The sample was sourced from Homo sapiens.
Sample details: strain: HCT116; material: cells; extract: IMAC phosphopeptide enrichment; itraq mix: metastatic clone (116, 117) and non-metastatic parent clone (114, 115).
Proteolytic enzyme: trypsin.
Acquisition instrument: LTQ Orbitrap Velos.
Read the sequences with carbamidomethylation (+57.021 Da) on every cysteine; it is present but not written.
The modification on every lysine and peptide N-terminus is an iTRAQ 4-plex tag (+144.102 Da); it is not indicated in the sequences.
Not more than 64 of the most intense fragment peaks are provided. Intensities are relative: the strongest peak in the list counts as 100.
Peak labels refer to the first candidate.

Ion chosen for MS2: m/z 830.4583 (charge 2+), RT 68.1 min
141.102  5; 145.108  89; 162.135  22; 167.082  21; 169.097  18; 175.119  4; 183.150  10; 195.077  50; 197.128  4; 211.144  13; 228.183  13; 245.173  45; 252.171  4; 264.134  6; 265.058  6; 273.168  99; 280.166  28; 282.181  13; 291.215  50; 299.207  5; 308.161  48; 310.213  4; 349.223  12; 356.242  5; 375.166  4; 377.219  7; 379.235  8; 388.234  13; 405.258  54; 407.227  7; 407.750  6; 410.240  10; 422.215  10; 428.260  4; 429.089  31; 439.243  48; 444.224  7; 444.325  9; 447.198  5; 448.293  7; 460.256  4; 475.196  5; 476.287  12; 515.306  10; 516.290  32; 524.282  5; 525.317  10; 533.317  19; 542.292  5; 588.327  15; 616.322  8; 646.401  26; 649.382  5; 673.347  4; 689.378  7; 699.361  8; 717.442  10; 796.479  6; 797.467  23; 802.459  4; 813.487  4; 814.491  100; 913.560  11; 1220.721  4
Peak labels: {"291.215": "y1 +K", "405.258": "y2 +N", "533.317": "y3 +Q", "646.401": "y4 +L", "717.442": "y5 +A", "814.491": "y6 +P", "407.750": "y6 2+", "913.560": "y7 +V", "273.168": "b1 +Q", "388.234": "y2-NH3", "515.306": "y3-H2O", "516.290": "y3-NH3", "797.467": "y6-NH3", "439.243": "b3-H3PO4", "649.382": "b5-H3PO4", "245.173": "a1", "141.102": "int(PA-CO)", "169.097": "int(PA)", "183.150": "int(PI-CO)", "197.128": "int(VP)", "211.144": "int(PI)", "265.058": "int(PS[Phospho])", "282.181": "int(PAL)", "310.213": "int(PIV)", "410.240": "int(PALQ)", "475.196": "int(PS[Phospho]PI)", "524.282": "int(PALQN)", "145.108": "cleaved tag"}
Candidates, best first:
#1 QPS[Phospho]PIVPALQNK: almost certain
Precursor mass error: +1.2 ppm; Matched intensity: 64%; Source protein: Centrosome and spindle pole-associated protein 1 (CSPP1, Q1MSJ5); Location: 880-891; Order taken from the database: P2-I5